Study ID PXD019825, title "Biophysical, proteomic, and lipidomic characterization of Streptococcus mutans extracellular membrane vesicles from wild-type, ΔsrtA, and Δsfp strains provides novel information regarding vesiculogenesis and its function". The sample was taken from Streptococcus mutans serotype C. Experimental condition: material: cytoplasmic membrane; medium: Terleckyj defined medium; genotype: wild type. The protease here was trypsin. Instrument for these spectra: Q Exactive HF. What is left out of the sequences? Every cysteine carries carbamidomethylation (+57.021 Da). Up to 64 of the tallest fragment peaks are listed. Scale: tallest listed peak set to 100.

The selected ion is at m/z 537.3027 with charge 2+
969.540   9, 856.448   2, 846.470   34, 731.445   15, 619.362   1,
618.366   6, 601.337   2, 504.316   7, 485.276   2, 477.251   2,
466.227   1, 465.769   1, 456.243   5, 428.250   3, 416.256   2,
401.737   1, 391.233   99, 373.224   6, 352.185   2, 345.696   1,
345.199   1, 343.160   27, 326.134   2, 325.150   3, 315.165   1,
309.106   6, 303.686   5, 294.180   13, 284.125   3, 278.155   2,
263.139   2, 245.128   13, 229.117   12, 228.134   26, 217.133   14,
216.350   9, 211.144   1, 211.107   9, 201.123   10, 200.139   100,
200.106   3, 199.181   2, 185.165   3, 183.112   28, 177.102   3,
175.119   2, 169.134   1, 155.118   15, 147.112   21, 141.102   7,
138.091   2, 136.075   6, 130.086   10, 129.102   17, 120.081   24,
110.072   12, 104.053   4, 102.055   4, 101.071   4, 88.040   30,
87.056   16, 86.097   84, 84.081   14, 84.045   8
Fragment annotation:
- y1 +K, 147.112
- y2 +F, 294.180
- y3 +P, 391.233
- y4 +I, 504.316
- y5 +N, 618.366
- y6 +L, 731.445
- y7 +D, 846.470
- b2 +NL, 228.134
- b3 +D, 343.160
- b4 +L, 456.243
- y1-H2O, 129.102
- y1-NH3, 130.086
- y3-H2O, 373.224
- y5-NH3, 601.337
- b2-NH3, 211.107
- b3-H2O, 325.150
- b3-NH3, 326.134
- a1, 87.056
- a2, 200.139
- a3, 315.165
- a4, 428.250
- internal-LD-CO, 201.123
- internal-IP, 211.144
- internal-PF-CO, 217.133
- internal-LD, 229.117
- internal-PF, 245.128
- K-NH3 immonium, 84.081
- L/I immonium, 86.097
- D immonium, 88.040
- F immonium, 120.081
First choice: NLDLNIPFK 0.99
Modified residues: none
Chemical formula: C50H80N12O14
Calculated mass: 1072.5917 Da
Error: -0.8 ppm
Organism: Streptococcus mutans
Order taken from the database: N1-L2